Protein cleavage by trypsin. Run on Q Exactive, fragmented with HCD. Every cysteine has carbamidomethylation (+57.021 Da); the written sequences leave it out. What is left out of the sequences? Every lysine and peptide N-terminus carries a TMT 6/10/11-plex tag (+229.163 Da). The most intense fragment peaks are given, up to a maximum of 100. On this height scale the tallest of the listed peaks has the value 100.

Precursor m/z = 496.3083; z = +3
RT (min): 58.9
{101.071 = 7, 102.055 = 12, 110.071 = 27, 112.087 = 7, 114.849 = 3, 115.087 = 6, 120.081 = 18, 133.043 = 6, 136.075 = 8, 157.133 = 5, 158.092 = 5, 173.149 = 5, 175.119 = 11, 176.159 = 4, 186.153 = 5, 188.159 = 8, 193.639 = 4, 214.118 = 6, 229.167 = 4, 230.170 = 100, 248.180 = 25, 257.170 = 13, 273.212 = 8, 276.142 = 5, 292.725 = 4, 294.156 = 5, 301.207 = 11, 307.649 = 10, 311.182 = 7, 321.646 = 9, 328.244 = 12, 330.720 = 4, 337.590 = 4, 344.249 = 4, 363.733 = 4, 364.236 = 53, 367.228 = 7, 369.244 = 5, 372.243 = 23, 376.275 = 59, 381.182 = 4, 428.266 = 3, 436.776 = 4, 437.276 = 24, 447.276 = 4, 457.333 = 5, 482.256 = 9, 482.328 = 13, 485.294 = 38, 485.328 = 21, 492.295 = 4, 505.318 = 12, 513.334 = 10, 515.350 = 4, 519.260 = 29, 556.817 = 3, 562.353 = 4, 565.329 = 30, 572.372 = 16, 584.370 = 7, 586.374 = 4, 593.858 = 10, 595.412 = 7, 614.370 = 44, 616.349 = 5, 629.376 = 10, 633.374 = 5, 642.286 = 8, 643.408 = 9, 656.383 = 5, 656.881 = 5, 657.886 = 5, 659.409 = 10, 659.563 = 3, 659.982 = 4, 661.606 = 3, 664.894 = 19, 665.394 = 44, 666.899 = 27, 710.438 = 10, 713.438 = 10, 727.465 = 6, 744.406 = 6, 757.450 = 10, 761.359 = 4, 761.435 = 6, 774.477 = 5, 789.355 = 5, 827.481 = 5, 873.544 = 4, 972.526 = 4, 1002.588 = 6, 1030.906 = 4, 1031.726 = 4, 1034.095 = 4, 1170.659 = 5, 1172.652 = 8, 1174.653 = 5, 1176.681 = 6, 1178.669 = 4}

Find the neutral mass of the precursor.
Multiplying (m/z − 1.00728) by 3 gives a neutral mass of 1485.903 Da.

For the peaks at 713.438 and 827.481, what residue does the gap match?
The gap equals 114.043 and corresponds to asparagine (N), which has a residue mass of 114.043.

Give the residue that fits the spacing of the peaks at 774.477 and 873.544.
The match is valine (V): gap 99.067, residue mass 99.068.

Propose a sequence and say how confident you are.
AAIEVNAGRK
Certainty: 0.99

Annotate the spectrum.
102.055 is E immonium, 112.087 is R-NH3 immonium, 230.170 is tag ion, 273.212 is a1, 301.207 is b1, 330.720 is y4²⁺, 344.249 is a2, 372.243 is b2, 376.275 is y1, 437.276 is y6²⁺, 457.333 is a3, 485.328 is b3, 515.350 is y2-NH3, 572.372 is y3-NH3, 586.374 is a4, 593.858 is y9²⁺, 614.370 is b4, 643.408 is y4-NH3, 713.438 is b5, 757.450 is y5-NH3, 774.477 is y5, 827.481 is b6, 873.544 is y6, 1002.588 is y7

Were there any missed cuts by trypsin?
1 left uncut: after R9.

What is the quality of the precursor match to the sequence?
The error is -0.2 ppm, given a calculated m/z of 496.3084.

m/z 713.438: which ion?
What appears at m/z 713.438 is b5, namely the first 5 residues (AAIEV), charge 1+.

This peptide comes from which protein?
Actin filament-associated protein 1 (Afap1, Q80YS6), residues 598 to 607.